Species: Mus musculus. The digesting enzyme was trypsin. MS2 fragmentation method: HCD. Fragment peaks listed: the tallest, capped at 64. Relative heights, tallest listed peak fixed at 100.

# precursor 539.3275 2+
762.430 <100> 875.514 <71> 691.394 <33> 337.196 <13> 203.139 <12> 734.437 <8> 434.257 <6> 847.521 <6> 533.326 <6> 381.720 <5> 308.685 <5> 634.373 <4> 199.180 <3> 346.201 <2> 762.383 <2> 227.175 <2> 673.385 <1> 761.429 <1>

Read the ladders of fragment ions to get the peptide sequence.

Neutral mass 1076.640 Da (precursor m/z 539.3275, 2+).

Here is the b series, read from the N-terminus and starting from a proton (1.007):
b1 434.257: +433.250 = E with the terminal +304.21
b2 533.326: +99.069 = V
b3 634.373: +101.047 = T
b4 691.394: +57.021 = G
b5 762.430: +71.036 = A
b6 875.514: +113.084 = L/I
Step from the final b ion to the whole peptide (MH+ - H2O): 184.12 = a gap, perhaps A + L/I

So far the sequence reads (tmtpro)-EVTGAL<184.12>, with masses in place of the unread parts. Leu and Ile weigh the same, so both are written L.

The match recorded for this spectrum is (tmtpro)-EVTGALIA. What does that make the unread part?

184.12 Da is IA, whose residues add up to 184.121.
Calculated mass 1076.640 Da; observed 1076.640 Da.

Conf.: very strong
Peak identities: 203.139: y2, 434.257: b1, 533.326: b2, 634.373: b3, 691.394: b4, 762.430: b5, 875.514: b6, 673.385: b4-H2O, 734.437: a5, 847.521: a6, 199.180: int LI-CO, 227.175: int LI